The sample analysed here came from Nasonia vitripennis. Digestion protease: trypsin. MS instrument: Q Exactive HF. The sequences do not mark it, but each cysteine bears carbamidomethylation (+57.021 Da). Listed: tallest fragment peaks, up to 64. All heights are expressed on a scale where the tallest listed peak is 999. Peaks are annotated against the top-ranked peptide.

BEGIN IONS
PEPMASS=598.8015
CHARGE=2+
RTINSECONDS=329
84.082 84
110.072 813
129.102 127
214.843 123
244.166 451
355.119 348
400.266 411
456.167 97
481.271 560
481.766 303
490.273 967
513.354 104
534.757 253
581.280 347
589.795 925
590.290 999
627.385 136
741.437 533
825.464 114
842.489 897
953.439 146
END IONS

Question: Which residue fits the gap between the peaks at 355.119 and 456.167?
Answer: The spacing of 101.048 matches threonine (T), whose residue mass is 101.048.

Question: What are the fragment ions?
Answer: [(84.082, "K-NH3 immonium"), (110.072, "H immonium"), (129.102, "y1-H2O+"), (244.166, "y2+"), (355.119, "b3+"), (400.266, "y3+"), (456.167, "b4+"), (481.271, "y8-H2O++"), (481.766, "y8-NH3++"), (490.273, "y8++"), (513.354, "y4+"), (589.795, "parent-H2O++"), (590.290, "parent-NH3++"), (627.385, "y5+"), (741.437, "y6+"), (825.464, "y7-NH3+"), (842.489, "y7+"), (953.439, "b8+")]

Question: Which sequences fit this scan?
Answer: CGHTNNIRPK
P(correct): 0.99

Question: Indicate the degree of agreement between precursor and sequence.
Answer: From the calculated m/z, 598.8013, an error of +0.4 ppm follows.